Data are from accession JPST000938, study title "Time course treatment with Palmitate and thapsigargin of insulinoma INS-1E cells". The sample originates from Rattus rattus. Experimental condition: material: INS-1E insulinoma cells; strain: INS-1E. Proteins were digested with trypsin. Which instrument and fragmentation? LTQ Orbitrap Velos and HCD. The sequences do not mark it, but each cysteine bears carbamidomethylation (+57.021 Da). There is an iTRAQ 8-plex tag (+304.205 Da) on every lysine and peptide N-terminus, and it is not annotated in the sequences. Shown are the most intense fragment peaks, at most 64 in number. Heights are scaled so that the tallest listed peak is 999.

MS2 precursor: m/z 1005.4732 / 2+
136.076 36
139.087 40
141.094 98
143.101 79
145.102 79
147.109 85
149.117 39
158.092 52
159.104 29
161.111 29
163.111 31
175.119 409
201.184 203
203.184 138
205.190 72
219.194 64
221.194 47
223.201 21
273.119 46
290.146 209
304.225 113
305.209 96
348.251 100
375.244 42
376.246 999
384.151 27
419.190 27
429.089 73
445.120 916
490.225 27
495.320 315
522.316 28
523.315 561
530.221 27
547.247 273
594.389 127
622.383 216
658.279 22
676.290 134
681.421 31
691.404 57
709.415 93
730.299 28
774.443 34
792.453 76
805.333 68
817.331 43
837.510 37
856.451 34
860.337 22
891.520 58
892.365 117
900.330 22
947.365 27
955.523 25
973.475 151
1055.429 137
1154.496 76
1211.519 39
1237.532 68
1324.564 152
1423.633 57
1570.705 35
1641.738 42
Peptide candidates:
1. AFVSM[+15.9949]VYSEEGAEDR (firm)
Modifications: oxidation on M5
Precursor mass error: -1.8 ppm
Explained intensity: 66%
Bonds covered: 14 of 14
Order taken from the database: none
Explained peaks:
m/z 376.246: b1
m/z 523.315: b2
m/z 175.119: y1
m/z 495.320: a2
m/z 547.247: y5
m/z 622.383: b3
m/z 290.146: y2
m/z 1324.564: y12-CH4SO
m/z 973.475: precursor-CH4SO++
m/z 1055.429: y9
m/z 676.290: y6
m/z 594.389: a3
m/z 892.365: y8
m/z 348.251: a1
m/z 305.209: tag ion
m/z 709.415: b4
m/z 1154.496: y10
m/z 792.453: b5-CH4SO
m/z 805.333: y7
m/z 1237.532: y11-CH4SO
m/z 891.520: b6-CH4SO
m/z 691.404: b4-H2O
m/z 1423.633: y13-CH4SO
m/z 158.092: y1-NH3
m/z 273.119: y2-NH3
m/z 136.076: Y immonium
m/z 1570.705: y14-CH4SO
m/z 856.451: b5
m/z 681.421: a4
m/z 530.221: y5-NH3
m/z 490.225: y4
m/z 419.190: y3
m/z 955.523: b6
m/z 658.279: y6-H2O